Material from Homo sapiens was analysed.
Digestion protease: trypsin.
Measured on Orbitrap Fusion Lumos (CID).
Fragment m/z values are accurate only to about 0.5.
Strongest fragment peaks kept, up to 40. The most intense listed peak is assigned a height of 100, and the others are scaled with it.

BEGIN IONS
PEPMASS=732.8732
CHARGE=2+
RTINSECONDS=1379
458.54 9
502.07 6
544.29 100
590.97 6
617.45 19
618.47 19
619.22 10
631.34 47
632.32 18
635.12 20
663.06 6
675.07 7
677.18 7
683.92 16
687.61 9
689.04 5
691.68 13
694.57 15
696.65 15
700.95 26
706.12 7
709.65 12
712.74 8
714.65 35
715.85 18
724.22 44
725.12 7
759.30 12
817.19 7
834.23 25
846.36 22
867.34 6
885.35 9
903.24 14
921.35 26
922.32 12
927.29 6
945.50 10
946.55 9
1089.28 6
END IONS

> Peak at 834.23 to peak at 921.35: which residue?
The match is serine (S): gap 87.12, residue mass 87.03.

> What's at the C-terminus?
K = lysine.

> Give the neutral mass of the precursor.
That works out to 1463.732 Da: (m/z − 1.00728) × 2.

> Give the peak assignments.
y3 +PAK[+229.1629] at 544.29; y4 +S at 631.34; y5 +Q at 759.30; y6 +S at 846.36; y7 +V at 945.50; b6 at 619.22; b7 +S at 706.12; b8 +Q at 834.23; b9 +S at 921.35; b11 +PA at 1089.28; b5-H2O at 502.07; b8-NH3 at 817.19; b9-H2O at 903.24; p-H2O++ at 724.22; y4 M+1 at 632.32; b9 M+1 at 922.32

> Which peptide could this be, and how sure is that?
STDSEVSQSPAK[+229.1629]
How sure: 99%
Close rivals: none found

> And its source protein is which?
CCR4-NOT transcription complex subunit 3 (CNOT3, O75175), residues 291 to 302.

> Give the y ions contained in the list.
y3, y4, y5, y6 and y7.

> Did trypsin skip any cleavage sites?
It has none.

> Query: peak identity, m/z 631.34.
m/z 631.34 represents y4, namely the last 4 residues (SPAK), charge 1+.